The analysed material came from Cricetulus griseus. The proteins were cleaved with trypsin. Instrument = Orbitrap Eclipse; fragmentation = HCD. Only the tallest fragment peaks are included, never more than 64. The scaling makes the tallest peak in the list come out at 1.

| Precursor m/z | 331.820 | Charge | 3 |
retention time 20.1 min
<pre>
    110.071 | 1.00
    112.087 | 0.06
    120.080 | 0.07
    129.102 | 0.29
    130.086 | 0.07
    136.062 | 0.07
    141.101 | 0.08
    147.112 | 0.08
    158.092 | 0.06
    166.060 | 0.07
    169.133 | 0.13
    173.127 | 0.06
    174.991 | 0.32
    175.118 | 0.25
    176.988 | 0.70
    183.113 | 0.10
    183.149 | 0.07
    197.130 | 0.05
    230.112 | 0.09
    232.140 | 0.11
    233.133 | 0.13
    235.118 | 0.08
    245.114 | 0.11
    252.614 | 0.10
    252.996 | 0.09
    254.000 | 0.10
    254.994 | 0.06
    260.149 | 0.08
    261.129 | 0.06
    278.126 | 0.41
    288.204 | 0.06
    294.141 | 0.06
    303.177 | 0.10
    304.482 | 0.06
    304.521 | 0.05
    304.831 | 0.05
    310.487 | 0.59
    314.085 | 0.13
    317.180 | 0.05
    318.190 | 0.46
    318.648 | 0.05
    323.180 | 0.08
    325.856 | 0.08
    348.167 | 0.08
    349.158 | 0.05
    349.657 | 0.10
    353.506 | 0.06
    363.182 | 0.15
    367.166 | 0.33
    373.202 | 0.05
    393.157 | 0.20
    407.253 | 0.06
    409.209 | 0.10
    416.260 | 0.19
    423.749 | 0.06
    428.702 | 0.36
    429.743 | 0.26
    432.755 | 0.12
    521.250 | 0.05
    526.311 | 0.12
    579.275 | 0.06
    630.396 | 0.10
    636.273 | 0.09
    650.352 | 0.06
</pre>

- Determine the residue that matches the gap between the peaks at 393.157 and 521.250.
  Spacing 128.093 -> lysine (K), residue mass 128.095.

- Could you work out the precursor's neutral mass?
  992.438 Da, obtained as 3 × (m/z − 1.00728).

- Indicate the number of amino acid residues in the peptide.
  Residues: 8.

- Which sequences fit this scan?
  M(ox)LPDKDCR (very strong)

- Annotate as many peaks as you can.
  175.12 is y1 | 278.13 is y2 | 393.16 is y3 | 521.25 is y4 | 636.27 is y5 | 318.65 is y5++ | 367.17 is y6++ | 245.11 is y6+++ | 261.13 is b2 | 158.09 is y1-NH3 | 252.61 is y4-NH3++ | 409.21 is b4-CH4SO | 349.66 is b6-H2O++ | 233.13 is a2 | 310.49 is parent-CH4SO+++ | 112.09 is imm(R-NH3)